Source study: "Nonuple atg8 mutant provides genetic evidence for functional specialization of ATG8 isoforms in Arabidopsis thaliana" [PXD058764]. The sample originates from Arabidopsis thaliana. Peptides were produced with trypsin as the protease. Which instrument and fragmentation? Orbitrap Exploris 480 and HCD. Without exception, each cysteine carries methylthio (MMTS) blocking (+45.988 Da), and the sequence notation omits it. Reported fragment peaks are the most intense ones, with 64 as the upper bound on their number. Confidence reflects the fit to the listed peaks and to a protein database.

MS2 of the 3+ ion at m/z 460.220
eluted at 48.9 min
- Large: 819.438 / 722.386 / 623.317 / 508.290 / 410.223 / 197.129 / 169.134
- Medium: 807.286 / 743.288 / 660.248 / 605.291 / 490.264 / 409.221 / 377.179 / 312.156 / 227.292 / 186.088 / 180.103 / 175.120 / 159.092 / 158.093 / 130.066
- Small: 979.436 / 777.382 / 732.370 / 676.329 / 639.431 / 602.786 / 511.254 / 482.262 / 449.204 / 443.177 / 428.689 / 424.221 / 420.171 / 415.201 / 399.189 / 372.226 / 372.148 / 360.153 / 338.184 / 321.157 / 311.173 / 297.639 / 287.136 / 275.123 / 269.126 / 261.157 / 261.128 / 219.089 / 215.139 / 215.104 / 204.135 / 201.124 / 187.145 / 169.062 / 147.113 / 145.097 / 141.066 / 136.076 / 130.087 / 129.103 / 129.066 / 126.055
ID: ANTISDTADISDR
Conf.: 0.90
Modified residues: none | Calculated monoisotopic mass: 1377.6372 Da | Intensity explained: 14% | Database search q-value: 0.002 | Observed mass: 1377.638 Da
Annotated peaks:
m/z 175.12: y1
m/z 605.29: y5
m/z 377.18: y3
m/z 490.26: y4
m/z 186.09: b2
m/z 158.09: a2
m/z 979.44: y9
m/z 287.14: b3
m/z 676.33: y6
m/z 269.13: b3-H2O
m/z 360.15: y3-NH3
m/z 169.06: b2-NH3
m/z 777.38: y7